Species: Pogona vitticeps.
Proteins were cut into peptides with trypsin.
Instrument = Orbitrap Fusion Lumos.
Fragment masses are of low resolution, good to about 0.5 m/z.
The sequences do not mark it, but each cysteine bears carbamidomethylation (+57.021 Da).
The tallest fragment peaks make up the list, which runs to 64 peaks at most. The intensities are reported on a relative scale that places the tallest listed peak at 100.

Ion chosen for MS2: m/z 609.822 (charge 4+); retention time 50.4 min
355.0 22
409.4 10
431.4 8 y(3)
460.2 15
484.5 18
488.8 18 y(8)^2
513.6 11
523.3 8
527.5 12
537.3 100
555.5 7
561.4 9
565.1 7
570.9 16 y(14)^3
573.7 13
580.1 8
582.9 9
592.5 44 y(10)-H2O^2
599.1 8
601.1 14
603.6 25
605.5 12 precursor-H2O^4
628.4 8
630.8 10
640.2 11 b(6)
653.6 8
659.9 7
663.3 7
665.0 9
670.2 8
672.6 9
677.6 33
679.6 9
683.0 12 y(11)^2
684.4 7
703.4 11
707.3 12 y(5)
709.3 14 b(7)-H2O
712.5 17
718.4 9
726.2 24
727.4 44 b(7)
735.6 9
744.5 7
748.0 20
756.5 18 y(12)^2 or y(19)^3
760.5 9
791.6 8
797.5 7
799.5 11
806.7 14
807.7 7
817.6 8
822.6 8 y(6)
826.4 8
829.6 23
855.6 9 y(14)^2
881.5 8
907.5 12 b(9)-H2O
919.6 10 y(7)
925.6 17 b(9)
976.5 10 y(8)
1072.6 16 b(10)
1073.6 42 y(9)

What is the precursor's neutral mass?
The calculation (m/z − 1.00728) × 4 returns 2435.259 Da.

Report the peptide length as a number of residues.
21 residues long.

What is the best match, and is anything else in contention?
AVARELSPTFYQPGPDYIKQR [near certain, 99%]

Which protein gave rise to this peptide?
Junctophilin (JPH1, A0A6J0TAR7), residues 407 to 427.